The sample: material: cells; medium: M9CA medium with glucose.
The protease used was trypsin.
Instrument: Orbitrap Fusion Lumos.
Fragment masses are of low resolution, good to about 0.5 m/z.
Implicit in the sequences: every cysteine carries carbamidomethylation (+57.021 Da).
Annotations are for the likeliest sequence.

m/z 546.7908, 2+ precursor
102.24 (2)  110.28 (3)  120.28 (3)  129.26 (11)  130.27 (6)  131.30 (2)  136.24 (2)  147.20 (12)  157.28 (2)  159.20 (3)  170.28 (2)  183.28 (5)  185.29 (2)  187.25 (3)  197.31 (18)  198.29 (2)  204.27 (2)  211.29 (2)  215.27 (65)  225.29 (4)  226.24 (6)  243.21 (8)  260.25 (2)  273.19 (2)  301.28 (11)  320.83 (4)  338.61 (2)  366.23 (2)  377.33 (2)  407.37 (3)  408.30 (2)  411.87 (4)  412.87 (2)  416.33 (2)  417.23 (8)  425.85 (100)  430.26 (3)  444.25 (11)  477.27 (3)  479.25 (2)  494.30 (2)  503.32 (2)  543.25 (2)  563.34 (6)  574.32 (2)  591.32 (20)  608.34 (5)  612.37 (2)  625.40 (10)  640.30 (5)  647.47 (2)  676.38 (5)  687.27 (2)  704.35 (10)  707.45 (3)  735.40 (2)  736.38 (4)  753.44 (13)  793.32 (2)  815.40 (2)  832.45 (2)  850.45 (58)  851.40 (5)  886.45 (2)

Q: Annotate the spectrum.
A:
y1 +K: 147.20
y2 +I: 260.25
y3 +F: 407.37
y4 +W(+31.99): 625.40
y5 +Q: 753.44
y6 +P: 850.45
y6^2: 425.85
b2 +EI: 243.21
y1-H2O: 129.26
y4-NH3: 608.34
y5-H2O: 735.40
y5-NH3: 736.38
y6-H2O: 832.45
b2-H2O: 225.29
b6-H2O: 815.40
a2: 215.27
imm F: 120.28
y6+i: 851.40

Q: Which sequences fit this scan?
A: EIPQW(+31.99)FIK
Chance of being right: 90%
Other possibilities: none in contention

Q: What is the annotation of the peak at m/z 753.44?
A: That peak, m/z 753.44, is y5: the last 5 residues (QWFIK), charge 1+.